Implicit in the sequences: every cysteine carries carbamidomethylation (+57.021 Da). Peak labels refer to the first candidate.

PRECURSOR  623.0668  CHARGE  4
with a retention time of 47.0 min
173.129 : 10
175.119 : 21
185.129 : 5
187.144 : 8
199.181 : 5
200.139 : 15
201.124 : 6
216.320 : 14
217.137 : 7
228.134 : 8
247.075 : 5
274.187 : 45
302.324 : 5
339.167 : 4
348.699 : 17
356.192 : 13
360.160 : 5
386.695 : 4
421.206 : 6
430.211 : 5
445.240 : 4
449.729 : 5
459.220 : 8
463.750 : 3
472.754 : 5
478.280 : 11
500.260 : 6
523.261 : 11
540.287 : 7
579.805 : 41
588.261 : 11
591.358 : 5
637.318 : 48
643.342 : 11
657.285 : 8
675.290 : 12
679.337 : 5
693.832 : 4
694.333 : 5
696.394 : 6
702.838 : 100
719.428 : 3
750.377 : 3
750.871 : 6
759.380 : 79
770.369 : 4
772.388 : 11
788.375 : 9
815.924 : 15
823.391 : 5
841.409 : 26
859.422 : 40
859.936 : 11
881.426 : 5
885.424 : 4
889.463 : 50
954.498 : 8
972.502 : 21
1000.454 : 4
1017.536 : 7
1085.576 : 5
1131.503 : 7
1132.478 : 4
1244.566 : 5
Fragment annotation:
175.119,y1
274.187,y2
540.287,y4
696.394,y5
348.699,y5++
449.729,y7++
523.261,y8++
579.805,y9++
637.318,y10++
702.838,y11++
759.380,y12++
815.924,y13++
185.129,b2
643.342,b7
772.388,b8
386.695,b8++
859.422,b9
430.211,b9++
972.502,b10
1085.576,b11
881.426,y7-NH3
693.832,y11-H2O++
750.377,y12-H2O++
750.871,y12-NH3++
841.409,b9-H2O
421.206,b9-H2O++
954.498,b10-H2O
173.129,int(SL-CO)
201.124,int(SL)
247.075,int(MD)
360.160,int(LMD)
694.333,y11-H2O++ 13C
Suggested sequence: ALKGGSEESLLMDLFSDRHEVR [0.99]
Modifications: none | Formula: C106H173N31O36S | Precursor error: +0.0 ppm | Matched intensity: 69% | Bond coverage: 14 of 21 | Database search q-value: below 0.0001

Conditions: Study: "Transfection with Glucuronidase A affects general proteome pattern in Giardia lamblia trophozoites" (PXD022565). The origin of the sample is Giardia duodenalis assemblage B. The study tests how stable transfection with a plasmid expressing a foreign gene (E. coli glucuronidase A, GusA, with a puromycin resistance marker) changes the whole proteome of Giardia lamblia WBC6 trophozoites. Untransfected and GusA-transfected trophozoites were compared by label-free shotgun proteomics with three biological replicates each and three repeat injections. Experimental condition: strain: WBC6; material: trophozoites; genotype: wild type (untransfected); medium: modified TYI-S-33. The proteins had been digested by trypsin. For these measurements the instrument was Q Exactive HF and fragmentation was done by HCD.